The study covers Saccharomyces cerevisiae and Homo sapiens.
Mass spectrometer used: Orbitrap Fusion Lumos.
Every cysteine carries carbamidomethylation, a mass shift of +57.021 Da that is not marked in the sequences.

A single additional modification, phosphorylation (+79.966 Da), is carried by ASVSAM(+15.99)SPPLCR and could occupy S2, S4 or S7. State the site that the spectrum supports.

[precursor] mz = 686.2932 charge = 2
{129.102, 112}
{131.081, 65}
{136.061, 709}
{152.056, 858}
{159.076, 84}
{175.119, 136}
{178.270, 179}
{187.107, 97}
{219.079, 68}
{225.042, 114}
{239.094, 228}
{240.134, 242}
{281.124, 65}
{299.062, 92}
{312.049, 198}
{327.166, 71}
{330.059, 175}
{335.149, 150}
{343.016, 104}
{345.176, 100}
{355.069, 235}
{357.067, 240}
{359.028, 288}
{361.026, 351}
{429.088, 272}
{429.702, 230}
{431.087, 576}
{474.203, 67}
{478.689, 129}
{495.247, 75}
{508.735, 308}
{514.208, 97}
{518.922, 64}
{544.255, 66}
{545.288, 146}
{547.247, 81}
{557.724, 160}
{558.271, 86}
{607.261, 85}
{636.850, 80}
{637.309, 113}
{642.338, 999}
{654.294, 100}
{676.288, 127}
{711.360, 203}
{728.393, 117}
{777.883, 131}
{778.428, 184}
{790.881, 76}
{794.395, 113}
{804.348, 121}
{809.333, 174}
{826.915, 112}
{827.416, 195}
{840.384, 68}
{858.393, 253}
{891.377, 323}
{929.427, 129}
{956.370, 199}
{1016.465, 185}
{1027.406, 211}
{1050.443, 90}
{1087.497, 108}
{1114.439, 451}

S7, not S4, is consistent with y6 at 809.333, y7 at 956.370 and y8 at 1027.406. The site that agrees with y7 at 956.370, y8 at 1027.406 and y9 at 1114.439 is S7 and not S2. The modification sits at S7, so the peptide is ASVSAM(+15.99)S(+79.97)PPLCR.

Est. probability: 0.99
Marked peaks:
131.081	a2
159.076	b2
175.119	y1
187.107	int SV
219.079	int AM(+15.99)
240.134	b3-H2O
327.166	b4-H2O
335.149	y2
345.176	b4
429.702	y7-H3PO4^2+
478.689	y7^2+
508.735	y9-H3PO4^2+
514.208	y8^2+
545.288	y4
557.724	y9^2+
558.271	y10-H3PO4^2+
607.261	y10^2+
637.309	prec-H3PO4^2+
642.338	y5
654.294	prec-CH4SO^2+
711.360	y6-H3PO4
809.333	y6
858.393	y7-H3PO4
929.427	y8-H3PO4
956.370	y7
1016.465	y9-H3PO4
1027.406	y8
1050.443	y9-CH4SO
1114.439	y9